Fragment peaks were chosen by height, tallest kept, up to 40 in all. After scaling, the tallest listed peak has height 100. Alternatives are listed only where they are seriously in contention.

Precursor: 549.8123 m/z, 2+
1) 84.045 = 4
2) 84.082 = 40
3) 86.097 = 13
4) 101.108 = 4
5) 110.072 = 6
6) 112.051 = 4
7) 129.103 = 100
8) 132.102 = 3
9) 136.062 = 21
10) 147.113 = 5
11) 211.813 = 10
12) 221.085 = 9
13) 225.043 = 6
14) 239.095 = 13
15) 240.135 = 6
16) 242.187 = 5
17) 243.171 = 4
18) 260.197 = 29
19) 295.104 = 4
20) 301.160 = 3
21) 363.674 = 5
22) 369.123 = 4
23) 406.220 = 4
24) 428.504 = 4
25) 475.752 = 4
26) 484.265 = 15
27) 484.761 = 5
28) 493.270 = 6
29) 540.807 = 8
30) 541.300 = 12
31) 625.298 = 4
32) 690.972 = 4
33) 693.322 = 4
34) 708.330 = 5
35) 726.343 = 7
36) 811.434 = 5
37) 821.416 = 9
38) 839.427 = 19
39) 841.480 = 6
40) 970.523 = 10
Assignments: 84.082 [immonium K-NH3] | 260.197 [y2] | 839.427 [b7] | 484.265 [b8 2+] | 86.097 [immonium L/I] | 541.300 [p-NH3 2+] | 970.523 [y8] | 821.416 [b7-H2O] | 540.807 [p-H2O 2+] | 726.343 [b6] | 240.135 [b2-H2O] | 110.072 [immonium H] | 841.480 [y7] | 363.674 [b6 2+] | 708.330 [b6-H2O] | 242.187 [y2-H2O] | 811.434 [a7] | 625.298 [b5] | 84.045 [immonium E-H2O] | 243.171 [y2-NH3] | 475.752 [b8-NH3 2+] | 101.108 [a1] | 132.102 [y1]
Candidate: KEETHTIKL
Probability: 99%
Close rivals: none found
Modifications: none | Theoretical neutral mass: 1097.6081 Da | Mass error: +1.8 ppm | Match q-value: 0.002 | From protein: Zinc finger protein 287 (ZNF287, Q9HBT7) | Neutral mass: 1097.610 Da

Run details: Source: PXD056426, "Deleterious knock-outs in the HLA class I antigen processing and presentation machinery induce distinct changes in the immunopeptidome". The specimen is from Homo sapiens. Experimental condition: strain: HAP1; material: cultured cells; extract: HLA class I immunopeptides (W6/32 immunoprecipitation). Digestion enzyme: none used. The instrument was Q Exactive HF, and the fragmentation method was HCD.